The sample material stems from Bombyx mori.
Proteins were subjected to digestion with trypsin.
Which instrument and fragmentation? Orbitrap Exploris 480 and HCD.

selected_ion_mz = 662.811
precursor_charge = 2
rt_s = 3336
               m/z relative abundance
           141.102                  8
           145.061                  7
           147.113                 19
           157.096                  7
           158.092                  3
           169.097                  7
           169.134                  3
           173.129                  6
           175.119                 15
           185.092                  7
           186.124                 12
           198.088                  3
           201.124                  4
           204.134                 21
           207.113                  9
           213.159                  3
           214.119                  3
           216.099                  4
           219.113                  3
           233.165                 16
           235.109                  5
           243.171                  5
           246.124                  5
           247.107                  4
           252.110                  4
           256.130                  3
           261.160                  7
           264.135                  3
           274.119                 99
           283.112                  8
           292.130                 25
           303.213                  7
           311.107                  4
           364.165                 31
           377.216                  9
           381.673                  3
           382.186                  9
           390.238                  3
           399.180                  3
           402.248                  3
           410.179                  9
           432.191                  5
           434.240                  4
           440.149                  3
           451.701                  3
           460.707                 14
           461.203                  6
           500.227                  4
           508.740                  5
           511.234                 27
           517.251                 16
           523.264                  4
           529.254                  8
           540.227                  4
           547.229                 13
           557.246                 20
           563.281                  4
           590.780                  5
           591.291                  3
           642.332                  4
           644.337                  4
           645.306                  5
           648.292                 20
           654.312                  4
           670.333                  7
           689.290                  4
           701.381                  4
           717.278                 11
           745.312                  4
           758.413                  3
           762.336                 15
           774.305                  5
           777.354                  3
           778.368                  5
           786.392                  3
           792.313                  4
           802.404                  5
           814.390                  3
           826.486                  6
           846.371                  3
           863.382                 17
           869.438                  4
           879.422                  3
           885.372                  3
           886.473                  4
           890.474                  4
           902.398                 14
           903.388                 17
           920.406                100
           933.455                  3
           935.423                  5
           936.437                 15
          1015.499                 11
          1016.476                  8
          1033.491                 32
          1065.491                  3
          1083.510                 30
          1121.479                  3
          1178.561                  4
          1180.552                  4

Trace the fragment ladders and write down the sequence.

A neutral mass of 1323.607 Da follows from the precursor at m/z 662.811 with charge 2+.

y ions: C-terminus first, starting mass water plus a proton (19.018):
y1 147.113: +128.095 = K
y2 204.134: +57.021 = G
y3 364.165: +160.031 = C(+57.02)
y4 511.234: +147.069 = F
y5 648.292: +137.058 = H
y6 762.336: +114.044 = N
y7 863.382: +101.046 = T
y8 920.406: +57.024 = G
y9 1033.491: +113.085 = L/I
y10 1180.552: +147.061 = F
From the end of the y ladder to the whole peptide (MH+): 144.06 = a gap that may be G + S (this step gives no order)

The b-ion series, read from the N-terminus, with a start of 1.007 (one proton):
b2 145.061: +144.054 = a gap that may be G + S (this step gives no order)
b3 292.130: +147.069 = F
b? 563.281: +271.151 = a gap, not read here
b? 814.390: +251.109 = a gap that may be H + N (this step gives no order)
b? 1121.479: +307.089 = a gap that may be C(+57.02) + F (this step gives no order)
Gap from the last b ion to MH+ - H2O: 185.13 = a gap that may be G + K (this step gives no order)

From these steps alone: [144.054 Da]FLGTNHFC(+57.02)GK. L is written for L/I.

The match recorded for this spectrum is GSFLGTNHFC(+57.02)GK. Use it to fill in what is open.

GS accounts for the 144.054 gap (calc. 144.053).
The peptide's calculated mass is 1323.603 Da.

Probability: 99%
Matched peaks: 147.113 = y1; 204.134 = y2; 364.165 = y3; 511.234 = y4; 648.292 = y5; 762.336 = y6; 381.673 = y6^2; 863.382 = y7; 432.191 = y7^2; 920.406 = y8; 460.707 = y8^2; 1033.491 = y9; 517.251 = y9^2; 1180.552 = y10; 590.780 = y10^2; 145.061 = b2; 292.130 = b3; 563.281 = b6; 814.390 = b8; 1121.479 = b10; 186.124 = y2-H2O; 745.312 = y6-NH3; 902.398 = y8-H2O; 903.388 = y8-NH3; 451.701 = y8-H2O^2; 1016.476 = y9-NH3; 508.740 = y9-NH3^2; 274.119 = b3-H2O; 399.180 = b8-NH3^2; 264.135 = a3; 786.392 = a8; 198.088 = int(TN-H2O); 207.113 = int(SF-CO); 216.099 = int(TN); 233.165 = int(FL-CO); 235.109 = int(SF); 252.110 = int(NH); 261.160 = int(FL); 410.179 = int(GTNH); 500.227 = int(TNHF)